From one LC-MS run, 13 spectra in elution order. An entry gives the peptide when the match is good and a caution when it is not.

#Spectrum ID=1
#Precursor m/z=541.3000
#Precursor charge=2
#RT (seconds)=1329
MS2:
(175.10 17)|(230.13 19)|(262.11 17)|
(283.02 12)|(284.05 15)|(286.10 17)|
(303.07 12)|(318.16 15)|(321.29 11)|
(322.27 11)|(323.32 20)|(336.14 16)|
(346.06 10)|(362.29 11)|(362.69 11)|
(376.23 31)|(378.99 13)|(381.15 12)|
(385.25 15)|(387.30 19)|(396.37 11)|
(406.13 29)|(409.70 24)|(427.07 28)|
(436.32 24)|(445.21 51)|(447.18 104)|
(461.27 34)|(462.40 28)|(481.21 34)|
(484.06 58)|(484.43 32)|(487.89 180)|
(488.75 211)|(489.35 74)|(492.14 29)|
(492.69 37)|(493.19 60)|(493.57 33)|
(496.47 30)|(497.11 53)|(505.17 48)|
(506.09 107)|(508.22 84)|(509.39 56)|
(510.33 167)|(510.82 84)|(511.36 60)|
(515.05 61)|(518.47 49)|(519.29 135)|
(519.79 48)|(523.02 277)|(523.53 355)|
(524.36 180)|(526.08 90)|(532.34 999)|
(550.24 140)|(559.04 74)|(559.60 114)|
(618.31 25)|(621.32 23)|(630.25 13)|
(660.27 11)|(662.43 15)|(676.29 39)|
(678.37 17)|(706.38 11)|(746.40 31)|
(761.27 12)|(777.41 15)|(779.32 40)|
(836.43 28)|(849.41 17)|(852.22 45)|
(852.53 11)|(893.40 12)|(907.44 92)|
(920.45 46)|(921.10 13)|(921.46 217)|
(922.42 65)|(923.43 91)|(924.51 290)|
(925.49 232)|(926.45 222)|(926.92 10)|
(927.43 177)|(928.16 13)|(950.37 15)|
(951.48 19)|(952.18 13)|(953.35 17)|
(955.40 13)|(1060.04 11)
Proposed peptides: {"(+304.21)-TSQGTGAR": "75%"}
Explained peaks: y5 (461.27), y7 (676.29), b1 (406.13), b2 (493.19), b3 (621.32), b5 (779.32), b6 (836.43), b7 (907.44), p-18^2+ (532.34)

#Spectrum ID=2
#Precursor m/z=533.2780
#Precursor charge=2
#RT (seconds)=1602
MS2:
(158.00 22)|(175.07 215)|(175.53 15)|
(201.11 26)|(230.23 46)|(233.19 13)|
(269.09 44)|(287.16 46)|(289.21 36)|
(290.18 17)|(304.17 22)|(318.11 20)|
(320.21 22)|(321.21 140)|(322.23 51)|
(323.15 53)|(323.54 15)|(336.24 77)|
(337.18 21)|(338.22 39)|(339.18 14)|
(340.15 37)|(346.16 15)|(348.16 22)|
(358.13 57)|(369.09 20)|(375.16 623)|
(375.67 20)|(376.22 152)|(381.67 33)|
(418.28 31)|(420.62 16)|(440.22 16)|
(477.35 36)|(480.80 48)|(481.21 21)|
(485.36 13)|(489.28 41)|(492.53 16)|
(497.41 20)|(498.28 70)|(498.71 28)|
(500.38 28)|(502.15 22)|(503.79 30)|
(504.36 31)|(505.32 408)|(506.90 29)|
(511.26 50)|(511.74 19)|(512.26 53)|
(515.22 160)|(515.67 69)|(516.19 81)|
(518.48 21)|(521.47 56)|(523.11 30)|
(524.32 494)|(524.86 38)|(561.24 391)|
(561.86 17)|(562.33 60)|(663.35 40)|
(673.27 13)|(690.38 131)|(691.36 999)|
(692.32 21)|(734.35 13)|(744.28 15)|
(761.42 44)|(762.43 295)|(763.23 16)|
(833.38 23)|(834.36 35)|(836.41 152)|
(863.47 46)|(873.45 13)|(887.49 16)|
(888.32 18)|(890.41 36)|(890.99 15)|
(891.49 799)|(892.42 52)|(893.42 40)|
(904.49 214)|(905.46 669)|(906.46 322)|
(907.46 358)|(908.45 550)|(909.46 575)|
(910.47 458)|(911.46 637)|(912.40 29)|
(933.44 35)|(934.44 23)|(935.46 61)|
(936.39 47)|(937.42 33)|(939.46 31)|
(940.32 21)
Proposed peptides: {"(+304.21)-AEGEAER": "90%"}
PTMs: a TMTpro tag on the N-terminus
Formula: C37[13C]7H73N11[15N]2O17
Monoisotopic mass: 1064.5423 Da
Error: -0.8 ppm
Explained peaks: y1 (175.07), y2 (304.17), y3 (375.16), y5 (561.24), y6 (690.38), b1 (376.22), b2 (505.32), b3 (562.33), b4 (691.36), b5 (762.43), b6 (891.49), y2-17 (287.16), y3-17 (358.13), a2 (477.35), a4 (663.35), a6 (863.47), p-18^2+ (524.32), b4 iso1 (692.32), b6 iso1 (892.42)

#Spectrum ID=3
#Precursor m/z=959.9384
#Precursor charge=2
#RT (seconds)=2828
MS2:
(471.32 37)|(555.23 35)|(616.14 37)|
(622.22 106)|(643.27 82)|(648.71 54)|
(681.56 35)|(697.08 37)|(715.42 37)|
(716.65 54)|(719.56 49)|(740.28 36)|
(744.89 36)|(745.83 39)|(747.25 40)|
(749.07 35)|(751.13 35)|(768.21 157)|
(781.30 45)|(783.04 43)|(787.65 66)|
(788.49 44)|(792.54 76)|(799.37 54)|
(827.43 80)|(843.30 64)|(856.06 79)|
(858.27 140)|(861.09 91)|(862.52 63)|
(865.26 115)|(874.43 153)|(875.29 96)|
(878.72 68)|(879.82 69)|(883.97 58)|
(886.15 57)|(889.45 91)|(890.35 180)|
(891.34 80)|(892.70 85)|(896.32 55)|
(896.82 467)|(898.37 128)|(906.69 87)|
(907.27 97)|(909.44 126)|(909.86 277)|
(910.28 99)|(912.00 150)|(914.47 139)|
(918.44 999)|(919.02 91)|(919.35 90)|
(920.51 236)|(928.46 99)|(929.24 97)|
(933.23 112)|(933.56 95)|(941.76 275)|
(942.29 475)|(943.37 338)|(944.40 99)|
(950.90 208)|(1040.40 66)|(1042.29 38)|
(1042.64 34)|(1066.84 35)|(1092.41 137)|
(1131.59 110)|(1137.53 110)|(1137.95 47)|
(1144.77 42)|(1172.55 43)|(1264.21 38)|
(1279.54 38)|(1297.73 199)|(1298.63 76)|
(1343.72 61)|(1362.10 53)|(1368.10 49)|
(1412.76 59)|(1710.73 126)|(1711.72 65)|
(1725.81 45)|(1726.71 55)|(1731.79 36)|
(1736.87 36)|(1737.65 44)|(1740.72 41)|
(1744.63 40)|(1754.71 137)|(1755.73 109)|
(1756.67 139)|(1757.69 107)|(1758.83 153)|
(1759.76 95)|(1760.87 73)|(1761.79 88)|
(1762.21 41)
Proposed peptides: no confident match

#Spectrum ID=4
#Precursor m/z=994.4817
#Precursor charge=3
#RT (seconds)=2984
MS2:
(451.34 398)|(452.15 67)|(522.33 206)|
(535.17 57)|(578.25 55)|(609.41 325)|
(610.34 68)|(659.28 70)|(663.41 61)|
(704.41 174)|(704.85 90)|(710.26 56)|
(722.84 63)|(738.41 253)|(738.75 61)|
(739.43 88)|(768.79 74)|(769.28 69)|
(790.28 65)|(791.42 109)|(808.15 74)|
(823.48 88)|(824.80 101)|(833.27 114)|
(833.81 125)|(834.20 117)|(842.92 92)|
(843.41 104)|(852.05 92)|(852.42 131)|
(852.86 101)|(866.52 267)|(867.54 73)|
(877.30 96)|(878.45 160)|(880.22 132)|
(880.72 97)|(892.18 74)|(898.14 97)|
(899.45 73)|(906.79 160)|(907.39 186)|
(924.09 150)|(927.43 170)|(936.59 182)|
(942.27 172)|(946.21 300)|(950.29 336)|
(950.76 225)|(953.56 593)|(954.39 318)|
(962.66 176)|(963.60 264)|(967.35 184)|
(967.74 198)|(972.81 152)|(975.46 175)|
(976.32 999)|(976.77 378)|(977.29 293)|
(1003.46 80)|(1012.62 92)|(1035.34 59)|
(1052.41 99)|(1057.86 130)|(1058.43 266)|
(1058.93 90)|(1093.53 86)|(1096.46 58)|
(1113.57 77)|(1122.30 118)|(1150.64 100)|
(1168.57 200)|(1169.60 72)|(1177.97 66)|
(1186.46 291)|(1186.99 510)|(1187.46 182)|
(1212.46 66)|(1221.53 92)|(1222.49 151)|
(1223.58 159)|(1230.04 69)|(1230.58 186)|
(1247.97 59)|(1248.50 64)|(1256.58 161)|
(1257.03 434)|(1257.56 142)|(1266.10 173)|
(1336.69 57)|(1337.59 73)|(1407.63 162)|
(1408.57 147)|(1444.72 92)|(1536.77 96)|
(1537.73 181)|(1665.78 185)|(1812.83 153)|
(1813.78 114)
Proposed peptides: no peptide assigned

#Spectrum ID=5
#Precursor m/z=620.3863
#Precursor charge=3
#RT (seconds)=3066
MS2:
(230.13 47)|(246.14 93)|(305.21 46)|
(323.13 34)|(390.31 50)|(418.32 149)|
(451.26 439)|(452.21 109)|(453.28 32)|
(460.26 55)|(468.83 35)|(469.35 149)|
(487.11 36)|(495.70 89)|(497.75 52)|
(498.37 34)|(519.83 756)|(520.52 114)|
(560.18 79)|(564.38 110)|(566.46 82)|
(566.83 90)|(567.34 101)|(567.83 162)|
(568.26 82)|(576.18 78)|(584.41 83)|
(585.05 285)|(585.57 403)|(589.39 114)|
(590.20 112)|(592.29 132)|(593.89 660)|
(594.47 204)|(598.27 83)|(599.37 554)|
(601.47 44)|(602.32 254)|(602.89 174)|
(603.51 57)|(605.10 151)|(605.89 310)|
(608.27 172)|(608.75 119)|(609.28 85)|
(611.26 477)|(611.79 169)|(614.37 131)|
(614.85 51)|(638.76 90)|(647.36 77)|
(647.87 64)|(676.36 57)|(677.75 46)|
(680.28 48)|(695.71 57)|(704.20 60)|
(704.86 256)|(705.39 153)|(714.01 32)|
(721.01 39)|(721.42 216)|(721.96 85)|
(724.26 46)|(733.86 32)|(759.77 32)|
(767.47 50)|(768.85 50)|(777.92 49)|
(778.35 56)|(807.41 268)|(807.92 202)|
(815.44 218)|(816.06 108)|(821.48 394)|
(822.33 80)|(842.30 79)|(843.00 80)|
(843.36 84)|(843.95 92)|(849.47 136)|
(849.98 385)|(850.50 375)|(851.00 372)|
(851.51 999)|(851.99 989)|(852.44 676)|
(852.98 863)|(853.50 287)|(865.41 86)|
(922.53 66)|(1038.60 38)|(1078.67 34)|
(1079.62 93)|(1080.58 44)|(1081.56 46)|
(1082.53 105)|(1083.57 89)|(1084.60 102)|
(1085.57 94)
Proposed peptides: {"(+304.21)-ISK(+304.21)TPGTDK(+304.21)": "90%"}
PTMs: a TMTpro tag on the N-terminus, a TMTpro tag on K3 and a TMTpro tag on K9
Formula: C64[13C]21H146N14[15N]6O24
Monoisotopic mass: 1858.1345 Da
Error: +1.4 ppm
Explained peaks: y1 (451.26), y2 (566.46), y5 (821.48), y6 (922.53), y8^2+ (721.42), b1 (418.32), b3^2+ (469.35), b4 (1038.60), b4^2+ (519.83), b7^2+ (647.36), b8^2+ (704.86), a1 (390.31), y1 iso1 (452.21), y5 iso1 (822.33)

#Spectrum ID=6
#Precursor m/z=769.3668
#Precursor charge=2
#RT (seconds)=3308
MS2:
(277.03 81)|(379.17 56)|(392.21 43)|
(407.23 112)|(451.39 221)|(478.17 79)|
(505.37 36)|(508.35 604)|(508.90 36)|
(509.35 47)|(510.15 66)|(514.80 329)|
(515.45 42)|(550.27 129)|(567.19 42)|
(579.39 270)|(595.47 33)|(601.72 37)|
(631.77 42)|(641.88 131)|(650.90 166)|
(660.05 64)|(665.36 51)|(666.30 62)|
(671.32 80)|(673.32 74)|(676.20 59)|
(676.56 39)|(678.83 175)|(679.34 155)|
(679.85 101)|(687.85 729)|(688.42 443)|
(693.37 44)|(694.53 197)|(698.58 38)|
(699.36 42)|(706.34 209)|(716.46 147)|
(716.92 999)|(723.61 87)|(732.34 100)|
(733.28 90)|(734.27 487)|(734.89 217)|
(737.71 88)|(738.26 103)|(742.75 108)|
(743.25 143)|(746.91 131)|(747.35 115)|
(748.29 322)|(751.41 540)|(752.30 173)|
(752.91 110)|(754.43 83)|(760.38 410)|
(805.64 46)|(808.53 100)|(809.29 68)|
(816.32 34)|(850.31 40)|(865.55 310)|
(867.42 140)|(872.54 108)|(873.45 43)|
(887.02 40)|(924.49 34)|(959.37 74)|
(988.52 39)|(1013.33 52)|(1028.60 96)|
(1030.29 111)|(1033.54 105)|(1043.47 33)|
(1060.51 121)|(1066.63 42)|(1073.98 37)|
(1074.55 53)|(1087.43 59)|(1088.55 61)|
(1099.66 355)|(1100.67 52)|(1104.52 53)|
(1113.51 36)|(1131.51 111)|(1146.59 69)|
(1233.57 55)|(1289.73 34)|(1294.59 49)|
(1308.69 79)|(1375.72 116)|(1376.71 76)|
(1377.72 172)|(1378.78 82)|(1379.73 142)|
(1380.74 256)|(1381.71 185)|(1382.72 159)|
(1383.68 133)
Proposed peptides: unidentified

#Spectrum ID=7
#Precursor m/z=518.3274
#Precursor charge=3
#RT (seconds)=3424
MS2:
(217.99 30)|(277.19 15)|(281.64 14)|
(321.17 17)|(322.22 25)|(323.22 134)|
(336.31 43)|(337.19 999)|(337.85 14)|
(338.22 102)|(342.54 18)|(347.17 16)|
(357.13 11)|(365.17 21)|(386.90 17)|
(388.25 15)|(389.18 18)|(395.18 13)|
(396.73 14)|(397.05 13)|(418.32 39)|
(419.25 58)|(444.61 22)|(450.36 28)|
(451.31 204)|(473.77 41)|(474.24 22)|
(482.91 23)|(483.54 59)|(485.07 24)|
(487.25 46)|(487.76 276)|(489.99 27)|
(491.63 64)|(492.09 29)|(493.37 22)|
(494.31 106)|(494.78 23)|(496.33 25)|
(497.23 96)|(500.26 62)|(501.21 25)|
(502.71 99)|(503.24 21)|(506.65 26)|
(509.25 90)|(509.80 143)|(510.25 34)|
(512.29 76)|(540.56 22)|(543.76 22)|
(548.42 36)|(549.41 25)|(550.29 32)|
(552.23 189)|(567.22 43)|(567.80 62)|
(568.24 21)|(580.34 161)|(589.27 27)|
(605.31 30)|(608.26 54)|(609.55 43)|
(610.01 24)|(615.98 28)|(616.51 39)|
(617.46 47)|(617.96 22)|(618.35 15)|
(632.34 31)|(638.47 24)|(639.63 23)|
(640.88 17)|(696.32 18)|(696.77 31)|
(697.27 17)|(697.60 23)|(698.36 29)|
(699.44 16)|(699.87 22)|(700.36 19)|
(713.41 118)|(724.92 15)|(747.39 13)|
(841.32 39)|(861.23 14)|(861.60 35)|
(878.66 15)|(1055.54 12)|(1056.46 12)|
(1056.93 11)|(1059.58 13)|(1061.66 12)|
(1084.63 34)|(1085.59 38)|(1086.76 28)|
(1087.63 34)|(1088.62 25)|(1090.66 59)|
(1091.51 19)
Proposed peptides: unidentified

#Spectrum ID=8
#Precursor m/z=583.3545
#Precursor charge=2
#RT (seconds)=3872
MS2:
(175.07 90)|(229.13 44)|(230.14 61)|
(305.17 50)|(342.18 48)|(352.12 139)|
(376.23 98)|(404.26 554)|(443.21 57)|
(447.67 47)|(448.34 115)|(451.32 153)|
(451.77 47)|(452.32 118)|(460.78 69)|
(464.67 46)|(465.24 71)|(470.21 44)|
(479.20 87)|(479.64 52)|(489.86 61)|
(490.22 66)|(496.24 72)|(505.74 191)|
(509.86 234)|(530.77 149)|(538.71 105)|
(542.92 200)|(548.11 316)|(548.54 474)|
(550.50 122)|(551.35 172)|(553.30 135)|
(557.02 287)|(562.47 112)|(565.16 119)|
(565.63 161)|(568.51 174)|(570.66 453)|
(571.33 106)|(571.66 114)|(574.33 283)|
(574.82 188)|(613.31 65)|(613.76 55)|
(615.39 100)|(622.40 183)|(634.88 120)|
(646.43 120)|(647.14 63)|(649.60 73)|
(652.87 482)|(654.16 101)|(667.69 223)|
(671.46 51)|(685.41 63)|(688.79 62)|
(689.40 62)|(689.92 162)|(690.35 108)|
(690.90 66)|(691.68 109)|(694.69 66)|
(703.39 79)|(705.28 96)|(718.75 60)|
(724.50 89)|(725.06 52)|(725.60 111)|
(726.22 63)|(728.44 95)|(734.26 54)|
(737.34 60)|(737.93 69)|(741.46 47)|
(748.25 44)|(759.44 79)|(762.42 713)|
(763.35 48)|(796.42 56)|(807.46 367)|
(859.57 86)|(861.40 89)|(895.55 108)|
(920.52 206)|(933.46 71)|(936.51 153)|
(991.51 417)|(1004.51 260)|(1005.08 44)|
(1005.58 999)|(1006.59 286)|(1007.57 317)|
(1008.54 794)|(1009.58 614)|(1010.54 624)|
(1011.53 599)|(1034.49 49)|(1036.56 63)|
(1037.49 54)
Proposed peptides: {"(+304.21)-VFAGQLAR": "75%"}
Explained peaks: y1 (175.07), y6 (615.39), y7 (762.42), b1 (404.26), b2 (551.35), b3 (622.40), b5 (807.46), b6 (920.52), b7 (991.51), y2-17 (229.13), y3-17 (342.18), y4-17 (470.21), a1 (376.23), p-18^2+ (574.33), y7 iso1 (763.35)

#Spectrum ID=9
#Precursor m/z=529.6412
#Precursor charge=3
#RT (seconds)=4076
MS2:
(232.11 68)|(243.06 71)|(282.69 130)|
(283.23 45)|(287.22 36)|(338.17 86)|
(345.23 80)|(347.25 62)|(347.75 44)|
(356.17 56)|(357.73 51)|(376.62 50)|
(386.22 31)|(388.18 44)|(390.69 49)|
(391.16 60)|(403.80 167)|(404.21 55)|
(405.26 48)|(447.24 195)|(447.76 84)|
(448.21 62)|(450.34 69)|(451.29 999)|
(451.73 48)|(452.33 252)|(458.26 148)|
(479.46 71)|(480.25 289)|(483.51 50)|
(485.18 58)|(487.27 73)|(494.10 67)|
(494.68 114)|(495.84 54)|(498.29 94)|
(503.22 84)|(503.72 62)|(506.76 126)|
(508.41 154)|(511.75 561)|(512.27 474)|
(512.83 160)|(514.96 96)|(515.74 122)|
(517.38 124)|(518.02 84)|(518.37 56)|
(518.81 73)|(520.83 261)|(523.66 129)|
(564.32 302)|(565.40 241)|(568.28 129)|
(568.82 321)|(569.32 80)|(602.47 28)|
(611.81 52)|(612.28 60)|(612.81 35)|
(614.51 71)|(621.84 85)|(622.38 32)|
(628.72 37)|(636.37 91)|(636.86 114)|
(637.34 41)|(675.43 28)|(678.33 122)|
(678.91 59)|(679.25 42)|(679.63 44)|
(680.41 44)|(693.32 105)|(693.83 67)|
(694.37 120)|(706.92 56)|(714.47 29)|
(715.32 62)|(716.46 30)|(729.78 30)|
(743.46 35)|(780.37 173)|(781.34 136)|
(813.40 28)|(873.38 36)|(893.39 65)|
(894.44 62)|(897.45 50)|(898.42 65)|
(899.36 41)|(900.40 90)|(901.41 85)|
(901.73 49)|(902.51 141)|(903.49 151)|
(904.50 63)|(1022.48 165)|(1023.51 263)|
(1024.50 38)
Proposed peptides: {"(+304.21)-ITWTSEGGK(+304.21)": "40%"}
Explained peaks: y1 (451.29), y2 (508.41), y4 (694.37), y4^2+ (347.75), b4^2+ (403.80), b5 (893.39), b5^2+ (447.24), b6 (1022.48), b6^2+ (511.75), b8^2+ (568.82), p-18^3+ (523.66)

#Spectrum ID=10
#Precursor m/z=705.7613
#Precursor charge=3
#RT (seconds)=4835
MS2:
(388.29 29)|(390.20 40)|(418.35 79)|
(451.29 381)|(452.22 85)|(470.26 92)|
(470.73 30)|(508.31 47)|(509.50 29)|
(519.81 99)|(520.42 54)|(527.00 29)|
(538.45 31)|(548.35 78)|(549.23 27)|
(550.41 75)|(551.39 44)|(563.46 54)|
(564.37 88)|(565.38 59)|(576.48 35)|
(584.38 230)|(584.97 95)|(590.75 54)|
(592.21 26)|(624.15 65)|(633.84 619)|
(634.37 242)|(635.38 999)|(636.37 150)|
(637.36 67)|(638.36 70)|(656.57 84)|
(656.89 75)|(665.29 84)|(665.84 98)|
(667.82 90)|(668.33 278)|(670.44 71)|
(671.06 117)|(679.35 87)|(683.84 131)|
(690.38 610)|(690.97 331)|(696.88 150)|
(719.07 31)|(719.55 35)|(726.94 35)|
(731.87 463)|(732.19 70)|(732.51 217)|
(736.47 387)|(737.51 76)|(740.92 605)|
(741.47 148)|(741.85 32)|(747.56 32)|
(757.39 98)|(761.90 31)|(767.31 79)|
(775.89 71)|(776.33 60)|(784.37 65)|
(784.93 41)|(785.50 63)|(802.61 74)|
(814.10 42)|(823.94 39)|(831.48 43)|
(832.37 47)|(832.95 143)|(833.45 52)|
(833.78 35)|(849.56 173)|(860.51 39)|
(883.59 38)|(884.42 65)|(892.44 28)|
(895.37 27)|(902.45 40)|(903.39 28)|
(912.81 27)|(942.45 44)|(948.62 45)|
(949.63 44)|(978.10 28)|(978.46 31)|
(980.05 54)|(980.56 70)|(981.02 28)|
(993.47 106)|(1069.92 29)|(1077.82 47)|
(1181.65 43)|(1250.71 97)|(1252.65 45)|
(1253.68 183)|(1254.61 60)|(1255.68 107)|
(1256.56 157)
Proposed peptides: {"(+304.21)-GDLIVHVEVLTPSK(+304.21)": "98%"}
PTMs: a TMTpro tag on the N-terminus and a TMTpro tag on K14
Formula: C84[13C]14H165N19[15N]4O27
Monoisotopic mass: 2114.2596 Da
Error: +1.1 ppm
Explained peaks: y1 (451.29), y2 (538.45), y3 (635.38), y4 (736.47), y5 (849.56), y6 (948.62), b5 (802.61), b6^2+ (470.26), b7^2+ (519.81), b8^2+ (584.38), b9^2+ (633.84), b10^2+ (690.38), b11^2+ (740.92), b13^2+ (832.95), b11-18^2+ (731.87), y1 iso1 (452.22), y3 iso1 (636.37), y4 iso1 (737.51)

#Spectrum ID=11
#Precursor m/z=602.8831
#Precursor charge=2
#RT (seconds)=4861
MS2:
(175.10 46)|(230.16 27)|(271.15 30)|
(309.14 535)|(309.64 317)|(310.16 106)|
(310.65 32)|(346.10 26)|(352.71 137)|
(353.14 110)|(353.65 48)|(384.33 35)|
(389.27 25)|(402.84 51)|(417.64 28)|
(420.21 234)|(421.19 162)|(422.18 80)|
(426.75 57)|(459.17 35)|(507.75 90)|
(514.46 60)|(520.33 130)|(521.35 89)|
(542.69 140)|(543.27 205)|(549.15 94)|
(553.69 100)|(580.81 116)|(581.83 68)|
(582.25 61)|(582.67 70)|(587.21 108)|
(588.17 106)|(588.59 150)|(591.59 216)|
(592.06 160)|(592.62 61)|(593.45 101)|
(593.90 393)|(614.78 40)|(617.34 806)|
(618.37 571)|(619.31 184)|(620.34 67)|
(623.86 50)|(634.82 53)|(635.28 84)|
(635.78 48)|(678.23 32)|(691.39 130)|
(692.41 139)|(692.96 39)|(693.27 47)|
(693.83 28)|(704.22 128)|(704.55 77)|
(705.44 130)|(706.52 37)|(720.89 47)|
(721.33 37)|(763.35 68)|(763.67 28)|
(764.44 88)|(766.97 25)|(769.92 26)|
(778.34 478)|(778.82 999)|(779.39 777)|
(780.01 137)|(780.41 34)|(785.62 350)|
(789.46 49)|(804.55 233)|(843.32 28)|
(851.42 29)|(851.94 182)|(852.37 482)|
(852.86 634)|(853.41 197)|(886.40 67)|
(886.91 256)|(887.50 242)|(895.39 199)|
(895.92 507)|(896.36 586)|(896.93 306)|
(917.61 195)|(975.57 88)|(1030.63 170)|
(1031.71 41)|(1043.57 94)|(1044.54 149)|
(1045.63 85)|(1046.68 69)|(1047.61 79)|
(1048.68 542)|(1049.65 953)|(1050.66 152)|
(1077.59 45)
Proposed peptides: {"(+304.21)-DTVALLLR": "85%"}
PTMs: a TMTpro tag on the N-terminus
Formula: C48[13C]7H98N12[15N]2O15
Monoisotopic mass: 1203.7512 Da
Error: +0.4 ppm
Explained peaks: y1 (175.10), y4 (514.46), y7 (785.62), b1 (420.21), b4 (691.39), b5 (804.55), b6 (917.61), b7 (1030.63), y2-17 (271.15), p-18^2+ (593.90), b7 iso1 (1031.71)

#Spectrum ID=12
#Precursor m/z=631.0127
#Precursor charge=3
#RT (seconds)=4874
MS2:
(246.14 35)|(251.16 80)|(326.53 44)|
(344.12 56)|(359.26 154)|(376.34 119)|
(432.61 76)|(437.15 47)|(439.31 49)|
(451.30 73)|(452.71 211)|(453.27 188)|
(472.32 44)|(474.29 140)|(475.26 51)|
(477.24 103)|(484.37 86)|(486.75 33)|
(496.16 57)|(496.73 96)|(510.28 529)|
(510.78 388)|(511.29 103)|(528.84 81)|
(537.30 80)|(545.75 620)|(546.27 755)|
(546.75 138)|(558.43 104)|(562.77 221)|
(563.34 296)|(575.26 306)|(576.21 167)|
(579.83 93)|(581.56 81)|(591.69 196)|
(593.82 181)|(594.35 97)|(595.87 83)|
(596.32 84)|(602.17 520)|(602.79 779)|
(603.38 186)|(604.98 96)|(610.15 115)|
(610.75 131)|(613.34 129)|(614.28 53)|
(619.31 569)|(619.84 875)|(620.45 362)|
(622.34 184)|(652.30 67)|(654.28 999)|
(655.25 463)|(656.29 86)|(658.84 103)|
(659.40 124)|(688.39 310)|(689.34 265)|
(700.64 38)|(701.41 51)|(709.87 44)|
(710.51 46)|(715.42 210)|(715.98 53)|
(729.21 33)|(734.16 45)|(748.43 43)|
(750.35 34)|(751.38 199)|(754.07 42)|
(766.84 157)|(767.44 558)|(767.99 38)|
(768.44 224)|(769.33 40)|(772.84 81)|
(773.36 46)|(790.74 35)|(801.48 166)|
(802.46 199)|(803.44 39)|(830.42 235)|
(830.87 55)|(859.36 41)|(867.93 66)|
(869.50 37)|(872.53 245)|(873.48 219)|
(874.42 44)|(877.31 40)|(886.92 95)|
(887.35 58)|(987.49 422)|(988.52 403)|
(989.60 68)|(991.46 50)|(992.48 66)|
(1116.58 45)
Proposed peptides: unknown

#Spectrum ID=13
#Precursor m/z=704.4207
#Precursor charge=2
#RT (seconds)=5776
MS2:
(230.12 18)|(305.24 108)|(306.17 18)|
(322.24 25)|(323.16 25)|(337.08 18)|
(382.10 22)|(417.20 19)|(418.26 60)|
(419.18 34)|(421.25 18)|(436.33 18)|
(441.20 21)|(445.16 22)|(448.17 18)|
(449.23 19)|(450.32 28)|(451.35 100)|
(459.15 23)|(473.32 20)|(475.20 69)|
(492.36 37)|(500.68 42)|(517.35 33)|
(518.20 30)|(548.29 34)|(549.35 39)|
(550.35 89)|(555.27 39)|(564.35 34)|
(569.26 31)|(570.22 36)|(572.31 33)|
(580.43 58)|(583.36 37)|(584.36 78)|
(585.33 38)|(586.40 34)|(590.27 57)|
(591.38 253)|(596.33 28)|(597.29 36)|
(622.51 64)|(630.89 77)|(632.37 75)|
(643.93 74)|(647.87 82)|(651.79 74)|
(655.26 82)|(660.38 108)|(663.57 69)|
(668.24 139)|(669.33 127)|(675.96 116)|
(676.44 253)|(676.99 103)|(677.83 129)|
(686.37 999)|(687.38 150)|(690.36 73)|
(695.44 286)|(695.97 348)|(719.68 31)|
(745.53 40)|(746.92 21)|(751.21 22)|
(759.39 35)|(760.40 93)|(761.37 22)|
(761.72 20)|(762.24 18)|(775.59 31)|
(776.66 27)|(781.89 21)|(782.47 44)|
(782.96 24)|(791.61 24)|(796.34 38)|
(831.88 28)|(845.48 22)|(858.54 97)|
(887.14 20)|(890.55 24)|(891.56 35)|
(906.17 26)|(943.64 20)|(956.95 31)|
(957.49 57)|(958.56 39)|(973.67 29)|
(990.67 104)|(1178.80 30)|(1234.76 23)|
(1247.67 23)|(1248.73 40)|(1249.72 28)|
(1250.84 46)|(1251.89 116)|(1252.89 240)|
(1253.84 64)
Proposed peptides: unassigned

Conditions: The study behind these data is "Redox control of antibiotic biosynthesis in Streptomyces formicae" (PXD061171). Organism of origin: Streptomyces formicae. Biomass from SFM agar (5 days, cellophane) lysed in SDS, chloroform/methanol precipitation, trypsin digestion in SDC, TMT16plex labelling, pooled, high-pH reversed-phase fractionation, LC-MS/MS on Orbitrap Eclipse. Sample conditions: material: whole-cell biomass; medium: SFM agar; time: 5 days growth. Cleavage enzyme: trypsin. The instrument in this experiment was Orbitrap Eclipse; ions were fragmented by CID. Fragment m/z values are accurate only to about 0.5.